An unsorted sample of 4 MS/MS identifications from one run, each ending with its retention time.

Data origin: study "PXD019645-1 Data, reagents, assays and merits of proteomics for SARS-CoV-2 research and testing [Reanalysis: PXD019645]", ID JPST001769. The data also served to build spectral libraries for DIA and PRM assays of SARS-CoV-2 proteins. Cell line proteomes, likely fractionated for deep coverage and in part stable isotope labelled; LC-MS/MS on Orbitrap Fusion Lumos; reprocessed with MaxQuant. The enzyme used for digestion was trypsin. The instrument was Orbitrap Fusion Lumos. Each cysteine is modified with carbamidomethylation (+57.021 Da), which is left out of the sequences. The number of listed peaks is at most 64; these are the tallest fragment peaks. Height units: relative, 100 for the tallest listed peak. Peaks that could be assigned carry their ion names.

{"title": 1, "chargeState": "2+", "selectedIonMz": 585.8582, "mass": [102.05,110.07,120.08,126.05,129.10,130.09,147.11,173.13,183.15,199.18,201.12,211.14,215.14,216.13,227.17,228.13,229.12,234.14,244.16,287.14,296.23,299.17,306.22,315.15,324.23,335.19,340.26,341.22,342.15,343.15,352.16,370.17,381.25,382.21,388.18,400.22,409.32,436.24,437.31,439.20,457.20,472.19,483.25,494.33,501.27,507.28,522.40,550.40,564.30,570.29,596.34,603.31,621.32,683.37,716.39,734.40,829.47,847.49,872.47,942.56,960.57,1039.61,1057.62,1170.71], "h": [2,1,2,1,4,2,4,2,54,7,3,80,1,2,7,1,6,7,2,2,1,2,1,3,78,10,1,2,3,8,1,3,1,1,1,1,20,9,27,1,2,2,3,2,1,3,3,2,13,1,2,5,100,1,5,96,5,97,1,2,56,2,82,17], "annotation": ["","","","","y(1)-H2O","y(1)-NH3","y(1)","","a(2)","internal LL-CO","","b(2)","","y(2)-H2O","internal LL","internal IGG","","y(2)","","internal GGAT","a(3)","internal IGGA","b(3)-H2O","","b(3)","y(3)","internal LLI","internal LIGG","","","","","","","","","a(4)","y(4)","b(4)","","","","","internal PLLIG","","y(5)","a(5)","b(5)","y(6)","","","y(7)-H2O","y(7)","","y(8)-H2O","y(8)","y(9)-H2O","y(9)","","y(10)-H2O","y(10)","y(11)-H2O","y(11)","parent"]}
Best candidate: IPLLIGGATTSK
Assignment confidence: confident
Retention time: 11.1 min

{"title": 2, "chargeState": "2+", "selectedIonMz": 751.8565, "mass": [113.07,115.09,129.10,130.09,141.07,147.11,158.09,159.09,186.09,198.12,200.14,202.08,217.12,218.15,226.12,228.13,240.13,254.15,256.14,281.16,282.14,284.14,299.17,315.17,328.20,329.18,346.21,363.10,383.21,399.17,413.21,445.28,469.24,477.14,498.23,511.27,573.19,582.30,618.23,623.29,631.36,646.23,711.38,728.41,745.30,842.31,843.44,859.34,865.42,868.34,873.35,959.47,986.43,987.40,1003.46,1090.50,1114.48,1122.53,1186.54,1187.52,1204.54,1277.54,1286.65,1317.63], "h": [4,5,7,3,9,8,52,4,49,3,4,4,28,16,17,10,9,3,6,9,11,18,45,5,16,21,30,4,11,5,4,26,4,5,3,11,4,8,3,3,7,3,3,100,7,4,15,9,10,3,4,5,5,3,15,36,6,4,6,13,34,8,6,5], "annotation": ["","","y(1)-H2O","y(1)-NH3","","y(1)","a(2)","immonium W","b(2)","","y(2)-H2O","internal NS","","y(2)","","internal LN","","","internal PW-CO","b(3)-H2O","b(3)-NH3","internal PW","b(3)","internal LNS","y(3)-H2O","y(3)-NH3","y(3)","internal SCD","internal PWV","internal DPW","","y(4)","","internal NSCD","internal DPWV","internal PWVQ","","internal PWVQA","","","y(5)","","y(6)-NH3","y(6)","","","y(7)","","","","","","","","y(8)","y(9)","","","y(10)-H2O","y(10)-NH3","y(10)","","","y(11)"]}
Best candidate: NALNSCDPWVQAK
Assignment confidence: confident
Retention time: 8.9 min

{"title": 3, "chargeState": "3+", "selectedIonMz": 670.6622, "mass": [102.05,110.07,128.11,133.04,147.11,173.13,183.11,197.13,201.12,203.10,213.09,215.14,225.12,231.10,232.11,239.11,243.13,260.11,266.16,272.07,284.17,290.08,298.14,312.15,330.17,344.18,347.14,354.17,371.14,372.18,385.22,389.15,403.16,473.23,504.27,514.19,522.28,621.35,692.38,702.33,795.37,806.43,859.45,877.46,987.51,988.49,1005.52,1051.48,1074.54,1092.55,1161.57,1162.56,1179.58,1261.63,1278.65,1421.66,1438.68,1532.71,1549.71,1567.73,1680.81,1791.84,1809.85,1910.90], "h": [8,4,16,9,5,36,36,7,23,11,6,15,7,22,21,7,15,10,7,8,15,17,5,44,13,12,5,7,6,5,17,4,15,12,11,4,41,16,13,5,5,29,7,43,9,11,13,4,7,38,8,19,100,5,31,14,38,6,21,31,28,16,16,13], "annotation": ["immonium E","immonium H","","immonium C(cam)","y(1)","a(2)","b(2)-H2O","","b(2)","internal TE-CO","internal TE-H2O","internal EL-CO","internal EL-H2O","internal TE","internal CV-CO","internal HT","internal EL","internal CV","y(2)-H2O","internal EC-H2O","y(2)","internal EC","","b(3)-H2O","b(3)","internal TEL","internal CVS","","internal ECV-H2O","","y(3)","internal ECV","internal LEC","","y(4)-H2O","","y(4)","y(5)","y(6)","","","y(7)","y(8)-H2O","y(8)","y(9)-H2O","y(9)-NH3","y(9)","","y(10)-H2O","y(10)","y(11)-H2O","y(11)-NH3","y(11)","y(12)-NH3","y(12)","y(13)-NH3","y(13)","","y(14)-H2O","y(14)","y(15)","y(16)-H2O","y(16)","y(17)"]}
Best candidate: VTELECVSSQANAVHTHK
Assignment confidence: confident
Retention time: 5.9 min

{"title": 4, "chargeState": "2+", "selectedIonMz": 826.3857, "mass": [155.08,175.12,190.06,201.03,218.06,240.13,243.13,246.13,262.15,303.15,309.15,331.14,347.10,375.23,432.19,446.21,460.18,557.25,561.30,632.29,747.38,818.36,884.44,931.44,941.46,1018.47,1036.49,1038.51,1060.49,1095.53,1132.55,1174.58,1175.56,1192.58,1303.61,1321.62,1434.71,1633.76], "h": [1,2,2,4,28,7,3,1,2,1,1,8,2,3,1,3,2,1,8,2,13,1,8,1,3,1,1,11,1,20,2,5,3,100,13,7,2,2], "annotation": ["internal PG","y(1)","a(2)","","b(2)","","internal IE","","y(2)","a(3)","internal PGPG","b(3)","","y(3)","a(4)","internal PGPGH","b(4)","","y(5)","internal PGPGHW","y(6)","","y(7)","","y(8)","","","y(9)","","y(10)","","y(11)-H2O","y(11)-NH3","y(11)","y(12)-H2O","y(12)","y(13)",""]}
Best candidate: GCIEPGPGHWGELSR
Assignment confidence: confident
Retention time: 8.1 min